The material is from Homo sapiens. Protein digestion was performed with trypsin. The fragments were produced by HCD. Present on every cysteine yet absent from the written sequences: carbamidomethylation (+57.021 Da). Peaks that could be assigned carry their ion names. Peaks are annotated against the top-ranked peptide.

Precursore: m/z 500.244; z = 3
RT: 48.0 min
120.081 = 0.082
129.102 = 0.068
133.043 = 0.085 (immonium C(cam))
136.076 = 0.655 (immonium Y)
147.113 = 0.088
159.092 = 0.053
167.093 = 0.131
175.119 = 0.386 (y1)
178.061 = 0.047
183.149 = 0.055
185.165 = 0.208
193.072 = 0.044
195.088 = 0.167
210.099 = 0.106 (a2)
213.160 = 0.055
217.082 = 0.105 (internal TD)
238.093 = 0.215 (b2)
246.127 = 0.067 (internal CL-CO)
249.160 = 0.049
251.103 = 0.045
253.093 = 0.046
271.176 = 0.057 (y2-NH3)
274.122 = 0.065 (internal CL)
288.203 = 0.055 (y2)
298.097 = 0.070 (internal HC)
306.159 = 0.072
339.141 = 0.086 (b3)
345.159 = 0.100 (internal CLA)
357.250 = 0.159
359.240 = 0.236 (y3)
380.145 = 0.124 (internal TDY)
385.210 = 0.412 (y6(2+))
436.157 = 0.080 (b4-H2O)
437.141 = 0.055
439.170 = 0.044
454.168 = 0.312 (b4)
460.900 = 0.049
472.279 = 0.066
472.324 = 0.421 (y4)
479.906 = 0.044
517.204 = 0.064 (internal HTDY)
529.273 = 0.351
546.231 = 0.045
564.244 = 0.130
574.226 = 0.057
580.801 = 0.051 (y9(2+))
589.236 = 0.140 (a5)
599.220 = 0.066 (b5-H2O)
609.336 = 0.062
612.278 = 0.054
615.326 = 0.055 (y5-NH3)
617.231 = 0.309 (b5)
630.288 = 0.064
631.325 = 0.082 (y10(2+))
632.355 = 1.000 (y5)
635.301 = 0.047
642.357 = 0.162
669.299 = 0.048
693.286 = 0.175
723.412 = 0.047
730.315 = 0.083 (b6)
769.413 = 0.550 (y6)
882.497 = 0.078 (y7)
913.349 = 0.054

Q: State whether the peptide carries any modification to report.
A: Yes. Modification(s): carbamylation on the N-terminus.

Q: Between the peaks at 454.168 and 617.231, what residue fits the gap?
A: Between the peaks lies a gap of 163.063, matching tyrosine (Y), for which the residue mass is 163.063.

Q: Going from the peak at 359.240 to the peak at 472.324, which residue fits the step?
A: They sit 113.084 apart, and that matches leucine or isoleucine (L/I) (residue mass 113.084).

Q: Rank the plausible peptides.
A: (+43.01)-GHTDYIHCLALR
Confidence in the match: near certain

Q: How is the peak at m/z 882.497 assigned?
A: Ion y7 is the peak at m/z 882.497: the last 7 residues (IHCLALR), charge 1+.

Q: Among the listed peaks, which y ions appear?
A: y1, y2, y3, y4, y5, y6, y7, y9 and y10.

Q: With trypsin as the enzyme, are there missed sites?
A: Zero.